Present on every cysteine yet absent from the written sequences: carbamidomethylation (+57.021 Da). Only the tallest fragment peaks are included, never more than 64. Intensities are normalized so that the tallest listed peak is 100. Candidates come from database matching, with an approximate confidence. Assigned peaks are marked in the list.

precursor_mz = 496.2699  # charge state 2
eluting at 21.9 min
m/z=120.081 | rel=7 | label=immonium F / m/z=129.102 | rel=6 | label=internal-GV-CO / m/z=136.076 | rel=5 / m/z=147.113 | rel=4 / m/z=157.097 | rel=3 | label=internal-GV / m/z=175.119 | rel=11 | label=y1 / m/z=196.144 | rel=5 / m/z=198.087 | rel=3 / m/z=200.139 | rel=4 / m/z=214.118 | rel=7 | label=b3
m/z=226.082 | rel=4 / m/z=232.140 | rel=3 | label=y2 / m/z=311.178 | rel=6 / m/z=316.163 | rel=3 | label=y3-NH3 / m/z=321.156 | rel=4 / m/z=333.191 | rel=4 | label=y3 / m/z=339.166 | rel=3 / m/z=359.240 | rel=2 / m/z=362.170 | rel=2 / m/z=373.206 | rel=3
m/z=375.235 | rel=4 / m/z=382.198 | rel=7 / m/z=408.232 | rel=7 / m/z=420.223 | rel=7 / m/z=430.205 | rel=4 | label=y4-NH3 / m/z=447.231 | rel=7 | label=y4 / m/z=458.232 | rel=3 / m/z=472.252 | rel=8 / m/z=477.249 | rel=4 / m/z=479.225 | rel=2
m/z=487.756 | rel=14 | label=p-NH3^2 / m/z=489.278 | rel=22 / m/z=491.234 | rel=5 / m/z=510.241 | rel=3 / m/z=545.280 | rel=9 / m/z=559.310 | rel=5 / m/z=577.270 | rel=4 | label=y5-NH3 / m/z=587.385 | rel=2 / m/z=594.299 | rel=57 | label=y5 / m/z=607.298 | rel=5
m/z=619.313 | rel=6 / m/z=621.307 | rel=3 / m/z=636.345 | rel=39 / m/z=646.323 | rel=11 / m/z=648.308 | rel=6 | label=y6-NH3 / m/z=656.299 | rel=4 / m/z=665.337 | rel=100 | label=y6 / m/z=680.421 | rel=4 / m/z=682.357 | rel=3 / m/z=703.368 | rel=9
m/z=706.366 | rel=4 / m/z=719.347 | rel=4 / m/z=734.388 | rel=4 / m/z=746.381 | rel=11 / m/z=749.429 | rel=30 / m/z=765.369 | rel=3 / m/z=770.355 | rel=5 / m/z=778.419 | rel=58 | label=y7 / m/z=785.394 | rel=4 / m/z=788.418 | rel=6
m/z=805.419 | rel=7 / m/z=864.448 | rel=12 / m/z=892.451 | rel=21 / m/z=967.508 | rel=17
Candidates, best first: {"GGVLAFNTGR": "99%"}
PTMs: none | Precursor mass error: +0.6 ppm | Source protein: Sucrose phosphatase-like domain-containing protein (PPAR00522_LOCUS18702, A0A7S0YPN1) | Residues: 289-298
Apparently also in the isolation window: QDLFNTVR [z=2] - 375.235 [y3]; 489.278 [y4]; 636.345 [y5]; 749.429 [y6]

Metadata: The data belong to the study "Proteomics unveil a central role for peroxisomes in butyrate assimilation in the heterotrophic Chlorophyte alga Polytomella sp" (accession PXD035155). Taxonomy: Polytomella sp. SAG 198.80. Conditions of this sample: strain: SAG 198.80; material: cells; medium: HBP medium with butyrate (1 gC/L); time: exponential growth phase. Digestion: trypsin. Spectrometer: Q Exactive HF.